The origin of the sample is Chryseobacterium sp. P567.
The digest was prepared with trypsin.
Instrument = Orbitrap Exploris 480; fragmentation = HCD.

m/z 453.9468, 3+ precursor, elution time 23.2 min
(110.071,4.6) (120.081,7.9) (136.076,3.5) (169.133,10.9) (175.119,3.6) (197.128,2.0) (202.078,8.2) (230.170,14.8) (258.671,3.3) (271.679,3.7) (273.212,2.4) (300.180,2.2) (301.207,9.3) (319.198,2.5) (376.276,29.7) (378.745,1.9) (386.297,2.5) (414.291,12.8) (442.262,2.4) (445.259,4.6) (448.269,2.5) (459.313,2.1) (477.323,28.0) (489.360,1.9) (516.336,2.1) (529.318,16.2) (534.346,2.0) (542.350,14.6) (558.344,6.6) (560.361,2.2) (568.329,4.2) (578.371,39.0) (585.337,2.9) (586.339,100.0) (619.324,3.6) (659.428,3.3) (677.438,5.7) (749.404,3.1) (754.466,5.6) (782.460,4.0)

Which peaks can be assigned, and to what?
[(376.276, "y1 +K[+229.1629]"), (477.323, "y2 +T"), (578.371, "y3 +T"), (677.438, "y4 +V"), (301.207, "b1 +[+229.1629]-A"), (414.291, "b2 +I"), (529.318, "b3 +N[+0.9840]"), (586.339, "b4 +G"), (782.460, "b6 +PV"), (459.313, "y2-18"), (560.361, "y3-18"), (659.428, "y4-18"), (378.745, "y5-18^2"), (568.329, "b4-18"), (273.212, "a1"), (386.297, "a2"), (558.344, "a4"), (754.466, "a6"), (448.269, "p-17^3"), (169.133, "int PV-28"), (197.128, "int PV"), (230.170, "cleaved tag")]

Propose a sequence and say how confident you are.
[+229.1629]-AIN[+0.9840]GPVTTK[+229.1629] (0.99)

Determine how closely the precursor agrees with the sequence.
Theoretical m/z = 453.9464, thus error = +0.8 ppm.

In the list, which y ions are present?
y1, y2, y3 and y4.

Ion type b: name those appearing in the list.
b1, b2, b3, b4 and b6.

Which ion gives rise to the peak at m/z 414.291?
Peak at m/z 414.291, assigned b2: the first 2 residues (AI), charge 1+.